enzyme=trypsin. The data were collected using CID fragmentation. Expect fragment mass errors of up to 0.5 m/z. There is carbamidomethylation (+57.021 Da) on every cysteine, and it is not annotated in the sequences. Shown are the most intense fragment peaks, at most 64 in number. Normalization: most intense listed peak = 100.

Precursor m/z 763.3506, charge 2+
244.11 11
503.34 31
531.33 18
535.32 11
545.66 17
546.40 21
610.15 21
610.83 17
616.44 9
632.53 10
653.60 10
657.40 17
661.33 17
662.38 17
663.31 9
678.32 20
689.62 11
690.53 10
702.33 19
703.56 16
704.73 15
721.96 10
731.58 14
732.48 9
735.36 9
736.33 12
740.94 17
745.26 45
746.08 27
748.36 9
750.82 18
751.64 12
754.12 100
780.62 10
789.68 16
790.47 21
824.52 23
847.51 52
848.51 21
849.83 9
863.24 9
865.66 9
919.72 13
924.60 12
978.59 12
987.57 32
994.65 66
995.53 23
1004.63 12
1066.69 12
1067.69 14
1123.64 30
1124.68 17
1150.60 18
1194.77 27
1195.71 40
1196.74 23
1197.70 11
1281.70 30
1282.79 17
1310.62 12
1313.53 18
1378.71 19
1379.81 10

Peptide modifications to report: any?
The answer is no.

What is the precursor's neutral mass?
Computed: 1524.687 Da. Method: (m/z − 1.00728) × 2.

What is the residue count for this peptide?
Number of residues: 12.

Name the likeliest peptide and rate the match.
VIYYYYDEAGNR 99%

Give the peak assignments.
546.40,y5
657.40,y10++
661.33,y6
702.33,b5
754.12,parent-H2O++
824.52,y7
847.51,b6-H2O
848.51,b6-H2O isotope
865.66,b6
987.57,y8
1150.60,y9
1313.53,y10

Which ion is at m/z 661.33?
m/z 661.33: y6, the last 6 residues (DEAGNR), charge 1+.